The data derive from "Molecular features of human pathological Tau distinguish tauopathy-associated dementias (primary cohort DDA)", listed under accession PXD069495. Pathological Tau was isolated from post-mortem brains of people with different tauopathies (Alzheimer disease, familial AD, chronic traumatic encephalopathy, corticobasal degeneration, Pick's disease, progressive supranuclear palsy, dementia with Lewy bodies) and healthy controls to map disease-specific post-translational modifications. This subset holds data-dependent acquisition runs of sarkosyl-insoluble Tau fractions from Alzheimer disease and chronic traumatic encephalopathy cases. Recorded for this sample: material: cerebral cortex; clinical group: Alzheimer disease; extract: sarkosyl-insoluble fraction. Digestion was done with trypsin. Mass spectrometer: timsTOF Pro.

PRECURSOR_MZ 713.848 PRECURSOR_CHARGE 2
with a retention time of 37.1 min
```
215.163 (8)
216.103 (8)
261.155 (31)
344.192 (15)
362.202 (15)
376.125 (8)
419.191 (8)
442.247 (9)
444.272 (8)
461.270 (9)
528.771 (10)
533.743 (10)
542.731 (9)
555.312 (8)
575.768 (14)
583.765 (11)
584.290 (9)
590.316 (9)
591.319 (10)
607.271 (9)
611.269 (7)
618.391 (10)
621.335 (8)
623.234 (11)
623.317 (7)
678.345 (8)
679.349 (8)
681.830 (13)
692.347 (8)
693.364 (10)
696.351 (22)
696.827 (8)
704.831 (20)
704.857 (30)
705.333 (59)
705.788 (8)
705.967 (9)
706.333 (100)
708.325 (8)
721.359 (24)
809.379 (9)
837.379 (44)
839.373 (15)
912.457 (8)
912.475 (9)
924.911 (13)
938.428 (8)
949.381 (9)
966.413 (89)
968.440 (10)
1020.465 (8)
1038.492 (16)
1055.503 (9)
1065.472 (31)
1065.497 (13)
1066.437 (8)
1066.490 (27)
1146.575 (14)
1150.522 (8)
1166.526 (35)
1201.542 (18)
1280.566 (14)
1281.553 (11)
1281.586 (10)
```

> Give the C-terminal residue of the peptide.
It is lysine (K).

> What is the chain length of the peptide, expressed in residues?
It contains 11 residues.

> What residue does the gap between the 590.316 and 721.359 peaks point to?
The observed gap, 131.043, agrees with the residue mass of methionine (M), 131.040.

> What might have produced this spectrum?
1. RC(pam)EFVMEVTNK	near certain

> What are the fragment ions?
261.155 y2, 344.192 y3-H2O, 362.202 y3, 419.191 b6^2, 461.270 y4, 583.765 b9^2, 590.316 y5, 607.271 b4, 704.831 p-H2O^2, 705.333 p-NH3^2, 706.333 b5, 721.359 y6, 809.379 a6, 837.379 b6, 949.381 b7-NH3, 966.413 b7, 1065.497 b8, 1166.526 b9, 1280.566 b10

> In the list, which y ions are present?
y2, y3, y4, y5 and y6.

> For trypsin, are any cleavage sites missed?
1; cleavage was missed after R1.

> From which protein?
UTP--glucose-1-phosphate uridylyltransferase (UGP2, Q16851), residues 275 to 285.

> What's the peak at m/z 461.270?
The annotation at m/z 461.270 is y4, which stands for the last 4 residues (VTNK), charge 1+.